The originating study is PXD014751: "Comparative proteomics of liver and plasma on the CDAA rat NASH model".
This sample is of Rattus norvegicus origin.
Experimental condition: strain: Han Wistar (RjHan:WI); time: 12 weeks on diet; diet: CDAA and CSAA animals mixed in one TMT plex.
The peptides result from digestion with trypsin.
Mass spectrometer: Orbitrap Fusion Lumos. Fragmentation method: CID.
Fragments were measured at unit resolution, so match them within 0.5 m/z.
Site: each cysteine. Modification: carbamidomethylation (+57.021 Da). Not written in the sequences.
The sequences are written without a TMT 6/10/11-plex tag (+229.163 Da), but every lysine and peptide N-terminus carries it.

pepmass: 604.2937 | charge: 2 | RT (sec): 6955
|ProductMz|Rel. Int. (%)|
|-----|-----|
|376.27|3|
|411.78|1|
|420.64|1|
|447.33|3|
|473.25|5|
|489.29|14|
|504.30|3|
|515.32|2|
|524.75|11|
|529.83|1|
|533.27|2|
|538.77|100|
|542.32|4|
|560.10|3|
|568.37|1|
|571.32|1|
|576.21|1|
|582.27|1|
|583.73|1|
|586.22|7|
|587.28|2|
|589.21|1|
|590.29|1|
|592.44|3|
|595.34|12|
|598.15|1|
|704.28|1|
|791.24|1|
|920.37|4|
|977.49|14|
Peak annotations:
  504.30 y(5)
  920.37 b(6)
  977.49 b(7)
  595.34 parent-H2O++
Putative peptide: GECQSEGVL, probability 0.90
Modifications: only the fixed ones; Elemental formula: C46[13C]4H83N12[15N]O19S; Theoretical neutral mass: 1206.5753 Da; Error: -2.1 ppm; Intensity explained: 16%; Protein match: Hemopexin (Hpx, P20059); Observed mass: 1206.573 Da; Specificity: one end was not made by the enzyme